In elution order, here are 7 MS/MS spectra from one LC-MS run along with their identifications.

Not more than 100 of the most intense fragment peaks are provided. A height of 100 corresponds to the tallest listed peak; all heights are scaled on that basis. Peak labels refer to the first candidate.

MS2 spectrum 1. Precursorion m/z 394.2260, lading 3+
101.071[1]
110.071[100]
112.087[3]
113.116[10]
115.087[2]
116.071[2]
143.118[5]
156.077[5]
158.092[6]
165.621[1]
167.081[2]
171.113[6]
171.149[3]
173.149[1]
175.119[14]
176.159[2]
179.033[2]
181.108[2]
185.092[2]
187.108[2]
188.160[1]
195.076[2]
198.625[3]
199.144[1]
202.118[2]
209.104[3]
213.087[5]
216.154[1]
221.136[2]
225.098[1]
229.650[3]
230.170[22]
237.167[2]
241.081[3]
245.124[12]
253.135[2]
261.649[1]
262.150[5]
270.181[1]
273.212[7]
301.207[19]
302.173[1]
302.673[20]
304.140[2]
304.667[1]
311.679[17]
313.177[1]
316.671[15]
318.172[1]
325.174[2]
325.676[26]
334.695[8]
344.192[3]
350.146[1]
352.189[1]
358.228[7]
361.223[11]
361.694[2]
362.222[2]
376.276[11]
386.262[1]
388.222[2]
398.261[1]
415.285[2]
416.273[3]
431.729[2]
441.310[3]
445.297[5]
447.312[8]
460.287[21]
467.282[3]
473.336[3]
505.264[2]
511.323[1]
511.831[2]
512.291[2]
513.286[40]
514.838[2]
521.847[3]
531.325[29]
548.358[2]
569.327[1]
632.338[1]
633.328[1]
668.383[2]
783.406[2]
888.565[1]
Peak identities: 110.071 [H immonium] | 513.286 [b3] | 531.325 [y5] | 325.676 [b4^2] | 230.170 [whole tag] | 460.287 [y4] | 301.207 [b1] | 316.671 [b4-H2O^2] | 175.119 [y1] | 245.124 [y2-NH3] | 361.223 [y3] | 334.695 [y6^2] | 273.212 [a1] | 158.092 [y1-NH3] | 171.113 [int(AV)] | 143.118 [int(AV-CO)] | 213.087 [int(PN[+0.9840])] | 262.150 [y2] | 209.104 [int(HA)] | 344.192 [y3-NH3] | 171.149 [int(VV-CO)] | 112.087 [R-NH3 immonium] | 668.383 [y6] | 187.108 [int(VS)] | 388.222 [p-H2O^3] | 181.108 [int(HA-CO)] | 185.092 [int(PN[+0.9840]-CO)] | 431.729 [y8-H2O^2] | 783.406 [y7] | 350.146 [int(PN[+0.9840]H)] | 398.261 [b2] | 199.144 [int(VV)] | 632.338 [b4-H2O] | 352.189 [b5-H2O^2] | 270.181 [int(AVV)]
Top hit: [+229.1629]-APN[+0.9840]HAVVSR
Conf.: 0.99
Calculated mass: 1179.6563 Da

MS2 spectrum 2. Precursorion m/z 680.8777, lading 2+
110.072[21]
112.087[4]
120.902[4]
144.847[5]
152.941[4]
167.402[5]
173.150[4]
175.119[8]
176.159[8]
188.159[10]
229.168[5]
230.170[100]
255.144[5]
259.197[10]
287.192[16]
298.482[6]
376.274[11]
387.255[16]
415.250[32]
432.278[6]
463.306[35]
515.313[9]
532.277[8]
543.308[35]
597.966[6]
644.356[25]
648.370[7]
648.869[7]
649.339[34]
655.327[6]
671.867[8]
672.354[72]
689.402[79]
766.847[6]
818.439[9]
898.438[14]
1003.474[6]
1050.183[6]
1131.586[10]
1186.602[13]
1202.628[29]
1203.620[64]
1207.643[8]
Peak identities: 230.170 [whole tag] | 689.402 [y4] | 672.354 [b4] | 543.308 [b3] | 463.306 [y2] | 415.250 [b2] | 644.356 [a4] | 287.192 [b1] | 387.255 [a2] | 898.438 [b6] | 376.274 [y1] | 259.197 [a1] | 515.313 [a3] | 818.439 [y5] | 671.867 [p-H2O^2] | 655.327 [b4-NH3]
Top hit: [+229.1629]-GQQEPESK[+229.1629]
Conf.: 0.99
Calculated mass: 1359.7400 Da

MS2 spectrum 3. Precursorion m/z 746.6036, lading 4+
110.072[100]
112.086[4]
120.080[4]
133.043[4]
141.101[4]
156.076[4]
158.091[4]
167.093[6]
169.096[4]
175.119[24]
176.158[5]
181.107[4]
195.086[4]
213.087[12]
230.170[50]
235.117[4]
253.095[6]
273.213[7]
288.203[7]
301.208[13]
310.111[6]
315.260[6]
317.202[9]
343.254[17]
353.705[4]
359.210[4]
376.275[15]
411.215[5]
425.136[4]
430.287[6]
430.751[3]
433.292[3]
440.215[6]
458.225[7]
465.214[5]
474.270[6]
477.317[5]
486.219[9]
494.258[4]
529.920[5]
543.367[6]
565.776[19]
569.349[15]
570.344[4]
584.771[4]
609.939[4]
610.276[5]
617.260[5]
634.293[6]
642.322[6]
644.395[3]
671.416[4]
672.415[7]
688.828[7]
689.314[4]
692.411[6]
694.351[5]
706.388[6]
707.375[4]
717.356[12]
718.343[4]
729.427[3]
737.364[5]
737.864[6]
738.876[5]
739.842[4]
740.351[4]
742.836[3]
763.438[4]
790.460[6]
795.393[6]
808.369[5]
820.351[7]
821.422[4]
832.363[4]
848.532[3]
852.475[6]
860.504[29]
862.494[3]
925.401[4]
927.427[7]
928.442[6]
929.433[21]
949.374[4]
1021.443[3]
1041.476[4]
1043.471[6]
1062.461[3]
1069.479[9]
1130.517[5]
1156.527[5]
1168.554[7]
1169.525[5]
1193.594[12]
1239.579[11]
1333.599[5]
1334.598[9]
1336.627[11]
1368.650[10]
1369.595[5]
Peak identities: 110.072 [H immonium] | 230.170 [whole tag] | 175.119 [y1] | 929.433 [y8] | 565.776 [b8^2] | 343.254 [b1] | 569.349 [b3] | 717.356 [y6] | 1368.650 [y12] | 486.219 [int(PGHGH)] | 288.203 [y2] | 927.427 [y17^2] | 634.293 [b10-NH3^2] | 315.260 [a1] | 1043.471 [y9] | 474.270 [y4] | 440.215 [int(PDLN)] | 411.215 [b5^2] | 808.369 [b13^2] | 465.214 [y8^2] | 610.276 [b15^3 13C] | 740.351 [b12^2 13C] | 158.091 [y1-NH3] | 353.705 [b4^2] | 832.363 [y7] | 609.939 [b15^3] | 821.422 [b5] | 739.842 [b12^2] | 112.086 [R-NH3 immonium]
Top hit: [+229.1629]-LPEHN[+0.9840]GHDPGHGHPDLNPDNEGELR
Conf.: 0.98
Calculated mass: 2982.3808 Da

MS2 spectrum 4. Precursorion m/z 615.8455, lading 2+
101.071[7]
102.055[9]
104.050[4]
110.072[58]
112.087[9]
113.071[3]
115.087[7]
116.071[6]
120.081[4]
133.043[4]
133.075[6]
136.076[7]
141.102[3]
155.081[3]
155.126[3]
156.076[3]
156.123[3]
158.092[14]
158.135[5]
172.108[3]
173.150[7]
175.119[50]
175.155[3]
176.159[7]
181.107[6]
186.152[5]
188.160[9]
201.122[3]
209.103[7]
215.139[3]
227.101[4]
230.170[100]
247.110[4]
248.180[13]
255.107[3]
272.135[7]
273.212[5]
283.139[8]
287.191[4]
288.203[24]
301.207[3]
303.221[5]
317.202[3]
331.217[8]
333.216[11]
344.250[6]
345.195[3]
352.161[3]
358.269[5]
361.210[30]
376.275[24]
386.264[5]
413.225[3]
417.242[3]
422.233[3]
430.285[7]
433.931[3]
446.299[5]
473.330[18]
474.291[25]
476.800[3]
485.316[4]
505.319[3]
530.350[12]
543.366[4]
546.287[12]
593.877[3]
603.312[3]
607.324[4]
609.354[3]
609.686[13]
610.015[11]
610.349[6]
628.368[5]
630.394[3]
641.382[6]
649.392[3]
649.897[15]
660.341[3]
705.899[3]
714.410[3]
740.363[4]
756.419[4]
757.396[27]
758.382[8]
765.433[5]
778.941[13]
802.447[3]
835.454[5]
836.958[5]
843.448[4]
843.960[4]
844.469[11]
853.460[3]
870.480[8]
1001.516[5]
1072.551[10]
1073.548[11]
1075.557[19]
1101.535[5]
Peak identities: 230.170 [whole tag] | 175.119 [y1] | 361.210 [b1] | 757.396 [y7] | 474.291 [b2] | 158.092 [y1-NH3] | 333.216 [a1] | 112.087 [R-NH3 immonium] | 283.139 [int(PGQ)] | 870.480 [y8] | 272.135 [y2-NH3] | 101.071 [Q immonium] | 610.349 [b4-H2O] | 446.299 [a2] | 628.368 [b4] | 843.448 [b6] | 740.363 [y7-NH3] | 756.419 [b5] | 607.324 [p-NH3^2] | 603.312 [y5] | 853.460 [y8-NH3] | 660.341 [y6]
Top hit: [+229.1629]-MLPGQSVNR
Conf.: 0.99
Calculated mass: 1229.6753 Da

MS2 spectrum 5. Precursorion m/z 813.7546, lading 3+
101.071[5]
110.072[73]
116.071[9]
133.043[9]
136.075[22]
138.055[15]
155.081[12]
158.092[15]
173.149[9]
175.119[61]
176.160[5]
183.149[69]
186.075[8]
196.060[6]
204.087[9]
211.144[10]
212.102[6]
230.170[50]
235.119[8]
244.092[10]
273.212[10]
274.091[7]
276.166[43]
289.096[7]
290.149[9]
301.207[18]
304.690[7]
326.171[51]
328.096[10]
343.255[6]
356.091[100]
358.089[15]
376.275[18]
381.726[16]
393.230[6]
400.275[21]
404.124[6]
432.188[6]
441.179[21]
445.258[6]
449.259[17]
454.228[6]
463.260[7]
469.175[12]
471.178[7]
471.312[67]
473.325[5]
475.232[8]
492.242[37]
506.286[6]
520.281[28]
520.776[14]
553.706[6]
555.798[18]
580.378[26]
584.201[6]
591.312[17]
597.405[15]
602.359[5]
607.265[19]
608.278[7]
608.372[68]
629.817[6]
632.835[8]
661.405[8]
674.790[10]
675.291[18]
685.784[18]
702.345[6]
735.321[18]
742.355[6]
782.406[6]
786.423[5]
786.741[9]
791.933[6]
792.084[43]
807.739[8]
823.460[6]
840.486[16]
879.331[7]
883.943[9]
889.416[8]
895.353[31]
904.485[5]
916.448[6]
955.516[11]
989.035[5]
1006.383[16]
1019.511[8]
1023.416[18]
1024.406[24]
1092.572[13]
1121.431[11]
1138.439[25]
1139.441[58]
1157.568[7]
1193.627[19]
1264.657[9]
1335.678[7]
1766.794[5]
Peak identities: 110.072 [H immonium] | 608.372 [b4] | 471.312 [b3] | 175.119 [y1] | 230.170 [whole tag] | 792.084 [p-CH4SO^3] | 520.281 [b8^2] | 580.378 [a4] | 136.075 [Y immonium] | 400.275 [b2] | 1193.627 [y10-CH4SO] | 555.798 [b9^2] | 301.207 [b1] | 591.312 [b10^2] | 381.726 [b6^2] | 597.405 [y5-CH4SO] | 158.092 [y1-NH3] | 1092.572 [b9-H2O] | 955.516 [y8-CH4SO] | 273.212 [a1] | 1264.657 [b11-H2O] | 632.835 [b11-H2O^2] | 807.739 [p-NH3^3] | 1019.511 [y8] | 661.405 [y5] | 304.690 [b4^2] | 463.260 [b7^2] | 432.188 [int(PGYN)] | 904.485 [y7] | 101.071 [Q immonium]
Top hit: [+229.1629]-AVAHPGYNAATHDQDIM[+15.9949]LLR with an M+1 precursor
Conf.: 0.99
Calculated mass: 2437.2375 Da

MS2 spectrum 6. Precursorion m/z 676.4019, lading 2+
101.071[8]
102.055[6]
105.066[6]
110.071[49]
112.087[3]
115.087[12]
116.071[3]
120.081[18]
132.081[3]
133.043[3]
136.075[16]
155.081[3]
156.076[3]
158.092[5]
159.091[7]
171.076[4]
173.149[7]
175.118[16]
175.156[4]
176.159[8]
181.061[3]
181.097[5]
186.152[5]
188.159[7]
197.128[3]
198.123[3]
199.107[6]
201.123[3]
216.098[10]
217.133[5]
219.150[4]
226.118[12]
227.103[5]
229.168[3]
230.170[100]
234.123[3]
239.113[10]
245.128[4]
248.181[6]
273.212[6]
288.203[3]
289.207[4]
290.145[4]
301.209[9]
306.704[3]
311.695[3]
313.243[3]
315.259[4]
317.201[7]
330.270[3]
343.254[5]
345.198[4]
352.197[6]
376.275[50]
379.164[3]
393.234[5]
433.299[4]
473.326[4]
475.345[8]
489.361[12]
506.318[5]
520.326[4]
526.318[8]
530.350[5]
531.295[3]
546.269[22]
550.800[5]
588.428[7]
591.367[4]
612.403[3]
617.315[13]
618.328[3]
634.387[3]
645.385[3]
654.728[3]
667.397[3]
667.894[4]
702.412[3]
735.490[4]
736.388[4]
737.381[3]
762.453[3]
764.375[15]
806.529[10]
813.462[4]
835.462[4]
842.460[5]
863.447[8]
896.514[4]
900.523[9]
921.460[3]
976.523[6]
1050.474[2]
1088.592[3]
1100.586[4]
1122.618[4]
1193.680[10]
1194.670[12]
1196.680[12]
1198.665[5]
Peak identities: 230.170 [whole tag] | 376.275 [y1] | 546.269 [b3] | 120.081 [F immonium] | 764.375 [b5] | 617.315 [b4] | 489.361 [y2] | 806.529 [y5] | 863.447 [b6] | 317.201 [b1] | 588.428 [y3] | 976.523 [b7] | 735.490 [y4] | 289.207 [a1] | 667.894 [p-NH3^2] | 667.397 [p-H2O^2]
Top hit: [+229.1629]-SNDAFVLK[+229.1629]
Conf.: 0.99
Calculated mass: 1350.7913 Da

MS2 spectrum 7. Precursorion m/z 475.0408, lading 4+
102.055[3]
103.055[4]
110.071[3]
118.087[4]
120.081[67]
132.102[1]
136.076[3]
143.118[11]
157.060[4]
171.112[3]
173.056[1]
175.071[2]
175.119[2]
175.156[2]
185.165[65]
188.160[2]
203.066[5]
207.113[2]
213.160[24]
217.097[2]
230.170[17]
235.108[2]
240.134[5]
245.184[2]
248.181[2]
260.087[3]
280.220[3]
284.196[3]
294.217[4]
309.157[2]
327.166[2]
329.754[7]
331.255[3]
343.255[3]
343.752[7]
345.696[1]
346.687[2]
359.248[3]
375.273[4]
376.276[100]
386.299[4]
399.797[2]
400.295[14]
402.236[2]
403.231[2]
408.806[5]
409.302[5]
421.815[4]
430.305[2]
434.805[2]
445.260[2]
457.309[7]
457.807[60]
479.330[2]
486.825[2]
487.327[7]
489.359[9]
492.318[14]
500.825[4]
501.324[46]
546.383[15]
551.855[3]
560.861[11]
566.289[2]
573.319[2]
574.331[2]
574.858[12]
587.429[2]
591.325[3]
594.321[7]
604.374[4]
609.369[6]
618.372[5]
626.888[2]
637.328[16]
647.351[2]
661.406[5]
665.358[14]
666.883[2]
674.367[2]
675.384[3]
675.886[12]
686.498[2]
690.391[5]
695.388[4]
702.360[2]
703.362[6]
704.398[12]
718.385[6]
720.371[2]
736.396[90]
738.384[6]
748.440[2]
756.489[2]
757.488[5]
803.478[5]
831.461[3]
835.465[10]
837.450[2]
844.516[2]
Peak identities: 376.276 [y1] | 457.807 [b4^2] | 230.170 [whole tag] | 400.295 [b3^2] | 343.752 [b2^2] | 294.217 [b1^2] | 359.248 [y1-NH3] | 587.429 [b1] | 686.498 [b2]
Top hit: [+229.1629]-K[+229.1629]VLDDLTM[+15.9949]QK[+229.1629] with an M+3 precursor
Conf.: 0.90
Calculated mass: 1893.1214 Da

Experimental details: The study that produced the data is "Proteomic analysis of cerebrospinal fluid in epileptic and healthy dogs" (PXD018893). Sample source (organism): Canis lupus familiaris. Recorded for this sample: material: cerebrospinal fluid. Proteins were digested with trypsin. The measurements were made on Q Exactive Plus.